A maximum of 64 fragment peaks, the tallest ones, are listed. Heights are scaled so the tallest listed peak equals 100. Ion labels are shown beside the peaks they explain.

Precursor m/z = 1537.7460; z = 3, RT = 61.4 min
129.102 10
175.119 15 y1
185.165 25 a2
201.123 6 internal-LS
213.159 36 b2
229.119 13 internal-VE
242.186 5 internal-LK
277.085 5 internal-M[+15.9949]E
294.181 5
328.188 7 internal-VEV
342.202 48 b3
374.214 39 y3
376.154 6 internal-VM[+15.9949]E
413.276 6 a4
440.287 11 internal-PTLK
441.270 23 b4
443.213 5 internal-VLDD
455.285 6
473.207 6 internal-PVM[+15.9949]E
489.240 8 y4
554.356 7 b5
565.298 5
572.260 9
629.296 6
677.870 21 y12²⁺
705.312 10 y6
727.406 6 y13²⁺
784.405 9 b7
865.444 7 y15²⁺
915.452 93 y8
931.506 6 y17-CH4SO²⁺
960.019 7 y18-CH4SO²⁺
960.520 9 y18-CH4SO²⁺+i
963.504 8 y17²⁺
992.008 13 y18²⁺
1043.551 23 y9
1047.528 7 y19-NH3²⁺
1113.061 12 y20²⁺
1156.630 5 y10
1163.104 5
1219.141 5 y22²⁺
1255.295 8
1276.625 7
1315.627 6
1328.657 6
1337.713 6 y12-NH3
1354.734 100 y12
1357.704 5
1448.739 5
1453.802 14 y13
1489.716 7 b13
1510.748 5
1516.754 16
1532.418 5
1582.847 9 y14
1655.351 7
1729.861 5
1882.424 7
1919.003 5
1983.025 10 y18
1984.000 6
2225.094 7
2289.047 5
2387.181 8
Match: LVEVLDDPNEDHLYM[+15.9949]VFELVNQGPVM[+15.9949]EVPTLKPLSEDQAR
Confidence: 90%
Next best: n/a
Mods: oxidation on M15 and oxidation on M26
Molecular formula: C203H320N50O68S2
Monoisotopic mass: 4610.2560 Da
Error: -8.6 ppm
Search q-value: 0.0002
From protein: Calcium/calmodulin-dependent protein kinase kinase 2 (CAMKK2, Q96RR4)
Protein positions: 251-290
Residues whose order the peaks leave open: L1-V2, P8-L13, Y14-E18, L19-V20, N21-Q22, P24-V25, P29-T30, P33-L34, S35-E36, Q38-A39

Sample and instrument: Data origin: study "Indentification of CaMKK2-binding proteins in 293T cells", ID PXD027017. Derived from Homo sapiens. Sample conditions: strain: HEK293T; material: cells; genotype: overexpression of Flag-CaMKK2; treatment: pull-down with bait Flag-CaMKK2; extract: anti-Flag immunoprecipitate. The peptides come from proteins digested with trypsin. Recorded with HCD fragmentation (instrument: Q Exactive).